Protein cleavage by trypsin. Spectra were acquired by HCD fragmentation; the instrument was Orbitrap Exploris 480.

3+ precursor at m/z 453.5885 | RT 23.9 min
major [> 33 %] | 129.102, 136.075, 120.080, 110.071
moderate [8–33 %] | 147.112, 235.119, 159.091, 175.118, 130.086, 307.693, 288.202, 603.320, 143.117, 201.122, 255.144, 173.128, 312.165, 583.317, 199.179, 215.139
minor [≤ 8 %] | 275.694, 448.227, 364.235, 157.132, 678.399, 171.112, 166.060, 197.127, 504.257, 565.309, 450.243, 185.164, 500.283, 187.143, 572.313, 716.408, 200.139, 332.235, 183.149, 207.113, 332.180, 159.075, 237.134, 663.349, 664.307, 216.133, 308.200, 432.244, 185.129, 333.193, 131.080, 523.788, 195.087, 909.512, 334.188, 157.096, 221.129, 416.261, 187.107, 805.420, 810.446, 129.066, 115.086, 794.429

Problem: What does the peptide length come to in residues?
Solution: Residue count: 13.

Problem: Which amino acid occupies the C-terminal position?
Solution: V, valine.

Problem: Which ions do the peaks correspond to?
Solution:
110.07: imm(H)
157.10: b3²⁺
216.13: b2
237.13: y2-H2O
255.14: y2
312.17: y3
332.18: b6²⁺
450.24: b4
523.79: y10²⁺
565.31: y6-H2O
572.31: y11²⁺
583.32: y6
663.35: b6
810.45: y8
909.51: y9

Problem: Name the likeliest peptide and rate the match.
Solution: SKPHVNIGTIGHV - confident

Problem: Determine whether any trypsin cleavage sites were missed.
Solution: It has none.

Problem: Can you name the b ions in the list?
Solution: b2, b3, b4 and b6.

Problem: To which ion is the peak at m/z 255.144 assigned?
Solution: The peak at m/z 255.144 is assigned to y2, which represents the last 2 residues (HV), charge 1+.